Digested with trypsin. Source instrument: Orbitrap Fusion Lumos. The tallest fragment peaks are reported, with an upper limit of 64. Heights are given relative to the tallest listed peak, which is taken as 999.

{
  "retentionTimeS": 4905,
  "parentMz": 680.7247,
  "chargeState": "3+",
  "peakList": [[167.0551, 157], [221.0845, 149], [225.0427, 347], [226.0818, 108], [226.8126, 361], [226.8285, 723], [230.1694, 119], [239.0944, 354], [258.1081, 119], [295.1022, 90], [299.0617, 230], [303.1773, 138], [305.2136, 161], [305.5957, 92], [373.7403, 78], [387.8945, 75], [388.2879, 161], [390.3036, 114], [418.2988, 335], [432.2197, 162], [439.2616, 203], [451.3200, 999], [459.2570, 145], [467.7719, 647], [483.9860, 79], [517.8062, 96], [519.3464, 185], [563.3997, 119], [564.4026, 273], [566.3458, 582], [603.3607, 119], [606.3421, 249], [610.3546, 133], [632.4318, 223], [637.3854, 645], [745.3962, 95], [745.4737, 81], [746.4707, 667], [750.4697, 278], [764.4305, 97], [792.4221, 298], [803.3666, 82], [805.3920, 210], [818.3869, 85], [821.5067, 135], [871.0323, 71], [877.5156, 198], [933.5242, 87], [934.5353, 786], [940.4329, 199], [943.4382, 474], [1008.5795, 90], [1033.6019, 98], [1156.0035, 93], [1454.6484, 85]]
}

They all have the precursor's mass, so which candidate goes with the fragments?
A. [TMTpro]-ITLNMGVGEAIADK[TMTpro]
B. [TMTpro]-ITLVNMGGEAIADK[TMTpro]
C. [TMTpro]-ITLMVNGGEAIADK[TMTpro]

[TMTpro]-ITLNMGVGEAIADK[TMTpro], choice A.

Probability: 0.99
Fragment ions: 258.1081 -> int(GEA) | 305.2136 -> cleaved tag | 390.3036 -> a1 | 418.2988 -> b1 | 451.3200 -> y1 | 519.3464 -> b2 | 566.3458 -> y2 | 632.4318 -> b3 | 637.3854 -> y3 | 746.4707 -> b4 | 750.4697 -> y4 | 821.5067 -> y5 | 877.5156 -> b5 | 933.5242 -> y6-17 | 934.5353 -> b6 | 1033.6019 -> b7